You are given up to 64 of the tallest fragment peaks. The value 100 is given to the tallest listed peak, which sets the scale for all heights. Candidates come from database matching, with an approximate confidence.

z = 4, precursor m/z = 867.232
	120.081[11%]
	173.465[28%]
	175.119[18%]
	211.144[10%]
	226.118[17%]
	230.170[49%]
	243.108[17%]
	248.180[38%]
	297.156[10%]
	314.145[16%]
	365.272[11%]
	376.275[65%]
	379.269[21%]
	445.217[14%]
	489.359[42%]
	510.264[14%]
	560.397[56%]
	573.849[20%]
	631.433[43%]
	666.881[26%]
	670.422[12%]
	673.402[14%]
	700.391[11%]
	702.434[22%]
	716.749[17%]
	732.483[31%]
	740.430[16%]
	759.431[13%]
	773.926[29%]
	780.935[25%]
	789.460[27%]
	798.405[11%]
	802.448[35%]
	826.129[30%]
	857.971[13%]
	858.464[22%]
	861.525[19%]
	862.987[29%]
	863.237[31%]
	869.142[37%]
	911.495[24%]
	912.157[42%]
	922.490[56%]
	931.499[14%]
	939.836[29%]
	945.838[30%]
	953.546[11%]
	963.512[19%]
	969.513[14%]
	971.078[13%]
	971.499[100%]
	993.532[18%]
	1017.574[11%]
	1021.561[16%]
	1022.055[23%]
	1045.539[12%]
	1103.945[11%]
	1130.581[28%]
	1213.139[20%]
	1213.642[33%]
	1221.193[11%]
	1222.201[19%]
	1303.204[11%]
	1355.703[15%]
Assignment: (tmt)-GK(tmt)IPYEADLDK(tmt)VMAGEAEETAAIK(tmt)
Confidence: highly likely, 90%
Modifications: a TMT 6/10/11-plex tag on the N-terminus, a TMT 6/10/11-plex tag on K2, a TMT 6/10/11-plex tag on K11 and a TMT 6/10/11-plex tag on K24
Monoisotopic mass: 3464.9248 Da
Source protein: 2-nitropropane dioxygenase-like protein (CTHT_0038630, G0S8M6)
Position in protein: 289-312
Observed mass: 3464.899 Da
Stretches of unproven order: G1-I3, P4-E6, A7-D8, L9-D10, K11-M13
Assigned peaks:
	120.081[11%] = none
	173.465[28%] = none
	175.119[18%] = none
	211.144[10%] = internal IP
	226.118[17%] = none
	230.170[49%] = tag ion
	243.108[17%] = none
	248.180[38%] = none
	297.156[10%] = none
	314.145[16%] = none
	365.272[11%] = none
	376.275[65%] = y1
	379.269[21%] = b3^2
	445.217[14%] = none
	489.359[42%] = y2
	510.264[14%] = none
	560.397[56%] = y3
	573.849[20%] = b6^2
	631.433[43%] = y4
	666.881[26%] = b8^2
	670.422[12%] = none
	673.402[14%] = none
	700.391[11%] = none
	702.434[22%] = none
	716.749[17%] = b13^3
	732.483[31%] = y5
	740.430[16%] = b14^3
	759.431[13%] = b15^3
	773.926[29%] = none
	780.935[25%] = b10^2
	789.460[27%] = none
	798.405[11%] = none
	802.448[35%] = b16^3
	826.129[30%] = b17^3
	857.971[13%] = none
	858.464[22%] = none
	861.525[19%] = y6
	862.987[29%] = precursor-NH3^4
	863.237[31%] = precursor-NH3^4 M+1
	869.142[37%] = b18^3
	911.495[24%] = none
	912.157[42%] = b19^3
	922.490[56%] = none
	931.499[14%] = none
	939.836[29%] = none
	945.838[30%] = b20^3
	953.546[11%] = y14^2
	963.512[19%] = none
	969.513[14%] = b21^3
	971.078[13%] = none
	971.499[100%] = none
	993.532[18%] = none
	1017.574[11%] = none
	1021.561[16%] = none
	1022.055[23%] = none
	1045.539[12%] = none
	1103.945[11%] = none
	1130.581[28%] = none
	1213.139[20%] = none
	1213.642[33%] = none
	1221.193[11%] = none
	1222.201[19%] = none
	1303.204[11%] = b18^2
	1355.703[15%] = none

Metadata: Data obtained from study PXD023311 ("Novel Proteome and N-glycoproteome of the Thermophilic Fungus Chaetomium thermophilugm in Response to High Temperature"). The specimen is from Thermochaetoides thermophila. Conditions of this sample: strain: CGMCC 3.17990; material: mycelium; medium: CCM medium; time: 3 days growth; temperature: 30, 50 and 55 °C mixed in one TMT set; fraction: 16. Digestion enzyme: trypsin. Instrument: Q Exactive Plus, HCD.